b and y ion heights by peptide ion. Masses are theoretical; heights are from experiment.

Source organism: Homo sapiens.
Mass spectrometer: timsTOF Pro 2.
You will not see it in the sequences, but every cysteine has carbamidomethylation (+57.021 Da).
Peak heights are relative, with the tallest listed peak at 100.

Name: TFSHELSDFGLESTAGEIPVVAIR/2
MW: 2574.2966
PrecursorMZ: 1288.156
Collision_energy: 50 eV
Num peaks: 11
336.16 65 b3
654.43 30 y6
715.34 85 b6
917.40 96 b8
1024.61 100 y10
1121.49 24 b10
1125.66 28 y11
1234.57 22 b11
1341.74 61 y13
1363.62 54 b12
1511.84 26 y15

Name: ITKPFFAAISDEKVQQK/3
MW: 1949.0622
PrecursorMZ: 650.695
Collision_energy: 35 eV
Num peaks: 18
403.23 17 b7^2
438.75 46 b8^2
481.25 100 y8^2
537.79 52 y9^2
573.31 37 y10^2
630.39 66 y5
682.36 77 y12^2
759.44 35 y6
804.43 97 y14^2
868.47 56 y15^2
874.46 17 y7
876.50 90 b8
919.00 37 y16^2
961.49 79 y8
1074.58 35 y9
1145.62 14 y10
1216.65 32 y11
1510.79 34 y13

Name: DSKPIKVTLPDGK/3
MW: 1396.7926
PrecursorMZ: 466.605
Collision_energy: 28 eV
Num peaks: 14
204.13 32 y2
319.16 46 y3
331.16 28 b3
384.73 44 b7^2
416.21 100 y4
428.21 29 b4
529.30 14 y5
534.33 30 y10^2
541.30 6 b5
630.35 6 y6
669.39 7 b6
729.41 6 y7
857.51 31 y8
970.59 6 y9

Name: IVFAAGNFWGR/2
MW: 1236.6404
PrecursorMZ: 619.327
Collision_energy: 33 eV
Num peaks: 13
213.16 32 b2
360.23 61 b3
418.22 34 y3
431.27 41 b4
502.30 29 b5
565.29 29 y4
673.37 32 b7
679.33 14 y5
736.35 76 y6
807.39 63 y7
878.43 82 y8
1025.50 100 y9
1124.56 13 y10

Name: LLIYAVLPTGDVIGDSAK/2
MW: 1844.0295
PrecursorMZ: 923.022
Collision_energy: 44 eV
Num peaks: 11
305.18 36 y3
340.26 11 b3
477.23 29 y5
503.32 27 b4
574.36 26 b5
673.43 31 b6
786.51 24 b7
1059.53 100 y11
1172.62 69 y12
1271.68 26 y13
1342.72 58 y14

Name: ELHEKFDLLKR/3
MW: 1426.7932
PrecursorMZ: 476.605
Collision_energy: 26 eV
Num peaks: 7
303.21 82 y2
380.19 45 b3
396.24 90 y6^2
416.30 100 y3
460.29 22 y7^2
529.38 24 y4
644.41 55 y5

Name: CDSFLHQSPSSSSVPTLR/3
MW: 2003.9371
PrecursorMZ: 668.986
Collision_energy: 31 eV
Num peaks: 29
243.66 47 y4^2
276.06 15 b2
288.20 6 y2
363.10 31 b3
389.25 50 y3
444.69 49 b7^2
486.30 100 y4
488.20 26 b8^2
515.78 39 y10^2
536.73 6 b9^2
559.30 25 y11^2
580.25 37 b10^2
585.37 28 y5
623.25 20 b5
672.40 23 y6
759.44 28 y7
760.31 11 b6
821.93 46 y15^2
846.47 31 y8
865.45 25 y16^2
888.37 14 b7
933.50 28 y9
975.40 6 b8
1030.55 27 y10
1117.58 6 y11
1159.48 17 b10
1245.64 32 y12
1420.58 15 b13
1519.65 28 b14